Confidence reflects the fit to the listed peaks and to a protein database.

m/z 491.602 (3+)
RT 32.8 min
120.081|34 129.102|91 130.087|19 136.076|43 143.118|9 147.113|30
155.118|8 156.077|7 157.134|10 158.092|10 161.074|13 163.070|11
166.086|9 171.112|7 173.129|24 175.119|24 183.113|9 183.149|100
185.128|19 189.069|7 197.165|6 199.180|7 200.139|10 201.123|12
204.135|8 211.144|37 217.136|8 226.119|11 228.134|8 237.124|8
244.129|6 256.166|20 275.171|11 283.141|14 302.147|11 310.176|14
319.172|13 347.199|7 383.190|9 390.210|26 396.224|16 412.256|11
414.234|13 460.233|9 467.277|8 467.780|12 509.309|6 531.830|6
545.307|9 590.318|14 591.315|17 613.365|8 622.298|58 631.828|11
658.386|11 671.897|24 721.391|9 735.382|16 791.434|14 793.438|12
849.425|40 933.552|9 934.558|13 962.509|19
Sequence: PIGDKLNIMTAGSR
Chance of being right: 99%
Not ruled out: nothing close
Formula: C62H109N19O20S
Intensity explained: 37%
Source protein: Catalase (Cat, P24270)
Position in protein: 34-47
Species: Mus musculus
Order taken from the database: P1-I2, G3-D4, M9-T10, G12-S13
Fragment assignments: {"158.092": "y1-17", "175.119": "y1", "183.149": "a2", "211.144": "b2", "237.124": "y5-18^2+", "302.147": "y3-17", "319.172": "y3", "383.190": "b4", "390.210": "y4", "414.234": "IGDK internal", "622.298": "y6", "631.828": "y12^2+", "721.391": "b7-17", "735.382": "y7", "849.425": "y8", "962.509": "y9"}

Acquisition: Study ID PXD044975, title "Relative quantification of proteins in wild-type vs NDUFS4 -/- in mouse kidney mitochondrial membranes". Species of origin: Mus musculus. Cleavage enzyme: trypsin. Fragmentation by HCD; spectra measured on Q Exactive HF.